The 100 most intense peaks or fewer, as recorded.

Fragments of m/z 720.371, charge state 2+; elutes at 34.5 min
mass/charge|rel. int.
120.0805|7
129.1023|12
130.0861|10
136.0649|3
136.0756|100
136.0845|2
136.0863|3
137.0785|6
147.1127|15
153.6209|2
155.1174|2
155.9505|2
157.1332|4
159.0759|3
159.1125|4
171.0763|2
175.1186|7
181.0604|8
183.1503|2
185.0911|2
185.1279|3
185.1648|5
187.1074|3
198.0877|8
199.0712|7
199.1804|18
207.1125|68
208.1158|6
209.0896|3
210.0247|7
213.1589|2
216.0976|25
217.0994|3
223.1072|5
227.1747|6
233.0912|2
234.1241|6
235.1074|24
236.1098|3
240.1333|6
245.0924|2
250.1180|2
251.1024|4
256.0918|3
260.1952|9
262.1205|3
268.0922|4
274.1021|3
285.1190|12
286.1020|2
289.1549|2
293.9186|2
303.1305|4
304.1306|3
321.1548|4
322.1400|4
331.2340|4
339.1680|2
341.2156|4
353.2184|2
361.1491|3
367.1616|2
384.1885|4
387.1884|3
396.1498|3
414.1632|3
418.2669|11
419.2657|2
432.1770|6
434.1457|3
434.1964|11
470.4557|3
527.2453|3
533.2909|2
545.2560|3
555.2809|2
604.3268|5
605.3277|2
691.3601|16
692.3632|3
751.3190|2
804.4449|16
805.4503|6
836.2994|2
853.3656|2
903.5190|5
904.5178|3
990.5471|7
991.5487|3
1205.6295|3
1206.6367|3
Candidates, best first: {"AYSQSVISADSALK": "secure"}
Modified residues: none | Monoisotopic mass: 1438.7304 Da | Explained intensity: 71% | Observed mass: 1438.727 Da | Order not fixed by the main ion series: A1-Y2
Fragment annotation: 129.1023 [y1-H2O] | 130.0861 [y1-NH3] | 136.0756 [imm Y] | 137.0785 [imm Y isotope] | 147.1127 [y1] | 157.1332 [int. AL-CO] | 159.0759 [int. SA] | 159.1125 [int. SV-CO] | 185.1279 [int. AL] | 185.1648 [int. VI-CO] | 187.1074 [int. SV] | 198.0877 [int. SQ-H2O] | 207.1125 [a2] | 208.1158 [a2 isotope] | 213.1589 [int. VI] | 216.0976 [int. SQ] | 217.0994 [int. SQ isotope] | 223.1072 [int. YS-CO] | 233.0912 [int. YS-H2O] | 235.1074 [b2] | 236.1098 [b2 isotope] | 251.1024 [int. YS] | 256.0918 [int. SAD-H2O] | 260.1952 [y2] | 274.1021 [int. SAD] | 285.1190 [int. SQS-H2O] | 303.1305 [int. SQS] | 322.1400 [b3] | 331.2340 [y3] | 387.1884 [int. ISAD] | 418.2669 [y4] | 533.2909 [y5] | 604.3268 [y6] | 605.3277 [y6 isotope] | 691.3601 [y7] | 692.3632 [y7 isotope] | 804.4449 [y8] | 805.4503 [y8 isotope] | 903.5190 [y9] | 904.5178 [y9 isotope] | 990.5471 [y10] | 991.5487 [y10 isotope] | 1205.6295 [y12] | 1206.6367 [y12 isotope]

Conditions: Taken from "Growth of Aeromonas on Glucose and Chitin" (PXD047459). The study's record names Aeromonas bestiarum and Aeromonas rivuli. Enzymatic digestion was performed using trypsin. How were the spectra acquired? On Q Exactive HF, using HCD.